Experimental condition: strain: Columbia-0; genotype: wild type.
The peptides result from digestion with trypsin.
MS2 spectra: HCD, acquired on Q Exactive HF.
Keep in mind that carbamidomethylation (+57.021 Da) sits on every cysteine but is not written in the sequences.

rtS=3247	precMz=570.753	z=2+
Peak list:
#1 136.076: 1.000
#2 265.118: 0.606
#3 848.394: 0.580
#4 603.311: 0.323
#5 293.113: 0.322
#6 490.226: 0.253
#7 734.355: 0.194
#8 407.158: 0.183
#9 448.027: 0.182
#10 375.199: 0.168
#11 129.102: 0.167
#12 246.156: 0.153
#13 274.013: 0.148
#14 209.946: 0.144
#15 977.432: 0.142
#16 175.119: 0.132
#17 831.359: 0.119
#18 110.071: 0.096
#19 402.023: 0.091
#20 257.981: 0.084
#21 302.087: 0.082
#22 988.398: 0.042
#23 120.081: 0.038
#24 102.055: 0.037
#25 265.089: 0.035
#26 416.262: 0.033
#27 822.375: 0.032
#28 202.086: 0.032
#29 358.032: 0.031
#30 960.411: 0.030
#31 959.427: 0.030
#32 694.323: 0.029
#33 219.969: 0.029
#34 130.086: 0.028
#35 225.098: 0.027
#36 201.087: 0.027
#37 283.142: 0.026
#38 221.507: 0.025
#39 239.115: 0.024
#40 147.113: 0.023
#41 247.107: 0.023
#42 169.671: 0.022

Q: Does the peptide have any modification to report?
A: The answer is no.

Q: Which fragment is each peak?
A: [(102.06, "imm(E)"), (136.08, "imm(Y)"), (175.12, "y1"), (201.09, "int EA"), (246.16, "y2"), (265.12, "a2"), (293.11, "b2"), (375.20, "y3"), (407.16, "b3"), (490.23, "y4"), (603.31, "y5"), (734.36, "y6"), (848.39, "y7"), (959.43, "y8-H2O"), (960.41, "y8-NH3"), (977.43, "y8")]

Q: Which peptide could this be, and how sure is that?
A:
1. YENMLDEAR, high, 99%